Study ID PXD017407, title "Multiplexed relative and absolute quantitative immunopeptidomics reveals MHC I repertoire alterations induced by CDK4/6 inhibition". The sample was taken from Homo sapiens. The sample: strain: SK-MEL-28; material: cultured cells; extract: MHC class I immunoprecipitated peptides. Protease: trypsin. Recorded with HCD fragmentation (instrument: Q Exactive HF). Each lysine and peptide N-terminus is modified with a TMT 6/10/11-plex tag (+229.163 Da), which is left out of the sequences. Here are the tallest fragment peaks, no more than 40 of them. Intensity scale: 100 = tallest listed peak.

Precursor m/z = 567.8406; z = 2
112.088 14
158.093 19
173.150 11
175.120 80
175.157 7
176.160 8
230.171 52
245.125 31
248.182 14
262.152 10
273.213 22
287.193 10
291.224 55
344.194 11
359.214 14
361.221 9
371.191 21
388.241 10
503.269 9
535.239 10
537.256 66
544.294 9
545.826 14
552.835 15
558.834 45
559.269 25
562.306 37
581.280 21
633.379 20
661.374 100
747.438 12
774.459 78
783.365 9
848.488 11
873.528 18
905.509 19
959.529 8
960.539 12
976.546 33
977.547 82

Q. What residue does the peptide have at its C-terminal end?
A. R (arginine).

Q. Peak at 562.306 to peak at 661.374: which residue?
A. The residue matching the gap of 99.068 is valine (V), residue mass 99.068.

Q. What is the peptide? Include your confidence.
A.
  GTSSVIVSR (99%)

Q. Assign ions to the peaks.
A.
112.09,imm R-NH3
158.09,y1-NH3
175.12,y1
230.17,tag ion
245.13,y2-NH3
262.15,y2
287.19,b1
344.19,y3-NH3
361.22,y3
388.24,b2
544.29,b4-H2O
558.83,prec-H2O(2+)
562.31,b4
633.38,a5
661.37,b5
747.44,y7
774.46,b6
848.49,y8
873.53,b7

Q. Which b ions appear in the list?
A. b1, b2, b4, b5, b6 and b7.

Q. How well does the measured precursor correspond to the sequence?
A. m/z calculated: 567.8376. Resulting error: +5.2 ppm.